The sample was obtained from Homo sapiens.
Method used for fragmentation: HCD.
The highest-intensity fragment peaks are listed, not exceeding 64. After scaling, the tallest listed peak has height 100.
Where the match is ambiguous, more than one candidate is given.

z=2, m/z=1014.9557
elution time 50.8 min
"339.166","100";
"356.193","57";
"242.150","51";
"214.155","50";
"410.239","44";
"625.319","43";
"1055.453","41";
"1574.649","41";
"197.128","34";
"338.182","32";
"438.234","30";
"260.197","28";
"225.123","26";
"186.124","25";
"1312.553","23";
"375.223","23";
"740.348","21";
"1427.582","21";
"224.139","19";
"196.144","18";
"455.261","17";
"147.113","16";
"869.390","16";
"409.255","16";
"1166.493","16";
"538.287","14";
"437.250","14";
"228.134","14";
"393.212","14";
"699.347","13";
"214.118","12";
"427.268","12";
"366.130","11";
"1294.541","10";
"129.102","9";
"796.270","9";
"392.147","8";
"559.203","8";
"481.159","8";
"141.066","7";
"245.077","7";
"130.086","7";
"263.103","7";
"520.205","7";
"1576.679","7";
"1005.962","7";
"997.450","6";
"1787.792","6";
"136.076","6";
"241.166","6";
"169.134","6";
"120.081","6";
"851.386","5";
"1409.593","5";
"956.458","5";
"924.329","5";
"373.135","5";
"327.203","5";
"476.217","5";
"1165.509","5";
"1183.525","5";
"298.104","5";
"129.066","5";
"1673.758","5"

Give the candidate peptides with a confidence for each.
{"QLNVFDEQGEEDSYDLK": 0.99}

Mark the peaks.
Imm-F at 120.081, y1-H2O at 129.102, y1-NH3 at 130.086, Imm-Y at 136.076, y1 at 147.113, internal NV-CO at 186.124, internal NV at 214.118, a2 at 214.155, b2-H2O at 224.139, b2-NH3 at 225.123, internal LN at 228.134, b2 at 242.150, internal DE at 245.077, y2 at 260.197, internal FD at 263.103, internal LNV at 327.203, b3-H2O at 338.182, b3-NH3 at 339.166, b3 at 356.193, internal DSY at 366.130, internal DEQ at 373.135, y3 at 375.223, internal FDE at 392.147, a4 at 427.268, b4-H2O at 437.250, b4-NH3 at 438.234, b4 at 455.261, internal NVFD at 476.217, internal DSYD at 481.159, internal FDEQ at 520.205, y4 at 538.287, y5 at 625.319, b6-H2O at 699.347, y6 at 740.348, y7-H2O at 851.386, y7 at 869.390, y9 at 1055.453, y10-H2O at 1165.509, y10-NH3 at 1166.493, y11-H2O at 1294.541, y11 at 1312.553, y12 at 1427.582, y13 at 1574.649

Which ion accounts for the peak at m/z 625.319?
m/z: 625.319 | Ion: y5 | Description: the last 5 residues (SYDLK), charge 1+

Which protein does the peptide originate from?
Protein diaphanous homolog 1 (DIAPH1, O60610), residues 361 to 377.

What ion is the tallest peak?
m/z 339.166 represents b3-NH3, namely the first 3 residues (QLN), charge 1+ after loss of ammonia.